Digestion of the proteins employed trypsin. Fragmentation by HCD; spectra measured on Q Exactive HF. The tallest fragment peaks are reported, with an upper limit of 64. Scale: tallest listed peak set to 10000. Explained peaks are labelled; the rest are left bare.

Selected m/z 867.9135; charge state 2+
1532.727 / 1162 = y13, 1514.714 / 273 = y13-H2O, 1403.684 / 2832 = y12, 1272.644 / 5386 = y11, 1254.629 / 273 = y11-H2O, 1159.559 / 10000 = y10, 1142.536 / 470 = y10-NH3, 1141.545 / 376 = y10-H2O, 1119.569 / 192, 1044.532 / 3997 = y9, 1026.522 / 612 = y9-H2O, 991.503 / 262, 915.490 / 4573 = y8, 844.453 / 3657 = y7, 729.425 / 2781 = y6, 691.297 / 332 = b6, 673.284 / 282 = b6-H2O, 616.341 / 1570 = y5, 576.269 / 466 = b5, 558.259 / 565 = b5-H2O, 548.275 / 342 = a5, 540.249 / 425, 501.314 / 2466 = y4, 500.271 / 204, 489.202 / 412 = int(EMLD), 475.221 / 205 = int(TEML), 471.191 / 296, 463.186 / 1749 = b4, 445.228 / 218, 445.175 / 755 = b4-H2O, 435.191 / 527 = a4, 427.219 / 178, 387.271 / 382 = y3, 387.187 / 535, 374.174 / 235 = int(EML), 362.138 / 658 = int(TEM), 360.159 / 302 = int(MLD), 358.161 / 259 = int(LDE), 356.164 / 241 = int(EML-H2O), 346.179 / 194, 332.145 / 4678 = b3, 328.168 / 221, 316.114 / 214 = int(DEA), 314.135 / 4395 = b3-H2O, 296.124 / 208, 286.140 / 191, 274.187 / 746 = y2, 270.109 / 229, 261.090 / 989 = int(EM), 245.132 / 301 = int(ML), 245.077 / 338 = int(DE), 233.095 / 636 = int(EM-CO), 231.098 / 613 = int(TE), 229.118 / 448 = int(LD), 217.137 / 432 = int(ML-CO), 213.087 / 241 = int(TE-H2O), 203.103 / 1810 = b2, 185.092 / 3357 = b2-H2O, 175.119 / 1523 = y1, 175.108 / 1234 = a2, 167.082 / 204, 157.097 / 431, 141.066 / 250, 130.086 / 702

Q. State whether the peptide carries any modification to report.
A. No modifications to list.

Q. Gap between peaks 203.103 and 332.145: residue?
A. For a gap of 129.042, the match is glutamate (E), with residue mass 129.043.

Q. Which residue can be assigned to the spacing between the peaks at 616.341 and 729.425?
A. Spacing 113.084 -> leucine or isoleucine (L/I), residue mass 113.084.

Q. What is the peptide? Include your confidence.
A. TTEMLDEADLDNLVR [very strong]

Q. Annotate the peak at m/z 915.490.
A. The signal at m/z 915.490 corresponds to y8, namely the last 8 residues (ADLDNLVR), charge 1+.

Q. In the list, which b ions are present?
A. b2, b3, b4, b5 and b6.

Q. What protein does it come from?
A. Translation initiation factor IF-2 (infB, P72689), residues 479 to 493.